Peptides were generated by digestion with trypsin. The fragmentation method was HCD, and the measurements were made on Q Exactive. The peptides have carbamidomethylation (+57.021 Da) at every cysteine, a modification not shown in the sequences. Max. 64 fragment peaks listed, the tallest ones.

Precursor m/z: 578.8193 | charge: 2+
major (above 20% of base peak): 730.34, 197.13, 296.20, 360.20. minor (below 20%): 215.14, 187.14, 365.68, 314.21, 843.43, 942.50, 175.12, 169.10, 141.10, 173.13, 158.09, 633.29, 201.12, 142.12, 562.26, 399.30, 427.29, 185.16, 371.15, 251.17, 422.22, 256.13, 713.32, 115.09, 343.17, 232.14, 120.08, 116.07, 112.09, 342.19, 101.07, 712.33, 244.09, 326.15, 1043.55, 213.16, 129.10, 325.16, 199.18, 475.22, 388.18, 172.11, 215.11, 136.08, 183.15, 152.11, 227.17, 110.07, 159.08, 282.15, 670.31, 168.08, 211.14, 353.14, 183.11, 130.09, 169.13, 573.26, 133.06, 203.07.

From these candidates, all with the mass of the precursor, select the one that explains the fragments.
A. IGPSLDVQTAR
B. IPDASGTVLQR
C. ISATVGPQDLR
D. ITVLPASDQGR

D.

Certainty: 99%
Peak assignments:
immonium Q: 101.07
immonium R-NH3: 112.09
internal PA-CO: 141.10
y1-NH3+: 158.09
internal AS: 159.08
internal PA: 169.10
internal TV-CO: 173.13
y1+: 175.12
internal TV-H2O: 183.11
internal LP-CO: 183.15
internal VL-CO: 185.16
a2+: 187.14
b2-H2O+: 197.13
internal TV: 201.12
internal SD: 203.07
internal LP: 211.14
internal VL: 213.16
y2-NH3+: 215.11
b2+: 215.14
y2+: 232.14
internal DQ: 244.09
internal PAS: 256.13
b3-H2O+: 296.20
b3+: 314.21
y3-H2O+: 342.19
y3-NH3+: 343.17
y3+: 360.20
y7++: 365.68
internal PASD: 371.15
a4+: 399.30
y8++: 422.22
b4+: 427.29
y4+: 475.22
y5+: 562.26
y6+: 633.29
y7-H2O+: 712.33
y7-NH3+: 713.32
y7+: 730.34
y8+: 843.43
y9+: 942.50
y10+: 1043.55